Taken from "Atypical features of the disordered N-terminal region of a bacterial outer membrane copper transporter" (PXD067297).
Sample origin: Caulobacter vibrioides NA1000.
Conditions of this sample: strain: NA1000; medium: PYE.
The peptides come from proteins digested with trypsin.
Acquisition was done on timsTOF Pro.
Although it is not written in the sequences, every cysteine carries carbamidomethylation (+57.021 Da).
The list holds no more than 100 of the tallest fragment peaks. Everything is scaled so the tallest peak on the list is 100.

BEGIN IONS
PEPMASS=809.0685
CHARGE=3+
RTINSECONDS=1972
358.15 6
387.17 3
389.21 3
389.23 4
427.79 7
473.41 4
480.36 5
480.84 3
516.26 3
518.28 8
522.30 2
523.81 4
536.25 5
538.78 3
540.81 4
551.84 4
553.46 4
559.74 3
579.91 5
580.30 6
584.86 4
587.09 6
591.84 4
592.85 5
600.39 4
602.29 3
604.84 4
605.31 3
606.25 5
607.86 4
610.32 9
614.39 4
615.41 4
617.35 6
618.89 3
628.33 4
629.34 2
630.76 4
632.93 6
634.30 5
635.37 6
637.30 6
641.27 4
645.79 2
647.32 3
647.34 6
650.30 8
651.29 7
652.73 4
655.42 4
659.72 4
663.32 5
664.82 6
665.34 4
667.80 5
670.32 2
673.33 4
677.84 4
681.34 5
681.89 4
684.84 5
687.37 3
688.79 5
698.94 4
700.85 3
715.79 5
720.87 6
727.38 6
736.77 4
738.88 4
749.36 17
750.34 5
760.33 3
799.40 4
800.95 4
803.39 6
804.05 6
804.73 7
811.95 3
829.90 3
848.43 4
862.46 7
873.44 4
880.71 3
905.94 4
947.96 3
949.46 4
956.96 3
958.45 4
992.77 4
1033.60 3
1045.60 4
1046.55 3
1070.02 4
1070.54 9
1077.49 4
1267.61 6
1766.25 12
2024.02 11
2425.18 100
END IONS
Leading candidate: WTNLTNTEKAPGYSLVNM[Oxidation]DVR
Conf.: 0.90
PTMs: oxidation on M18
Formula: C105H165N29O35S
Monoisotopic mass: 2424.1744 Da
Intensity explained: 32%
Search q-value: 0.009
From protein: TonB-dependent receptor (CCNA_00210, A0A0H3C4Q2)
Neutral mass: 2424.184 Da
Order taken from the database: W1-N3, L4-N6, T7-A10, P11-S14, D19-R21
Fragment annotation:
  389.21 y3
  536.25 y4
  650.30 y5
  749.36 y6
  862.46 y7
  848.43 y15²⁺
  2024.02 y18
  580.30 b10²⁺
  1070.54 b9-H2O
  829.90 b15-H2O²⁺
  803.39 prec-NH3³⁺
  2425.18 prec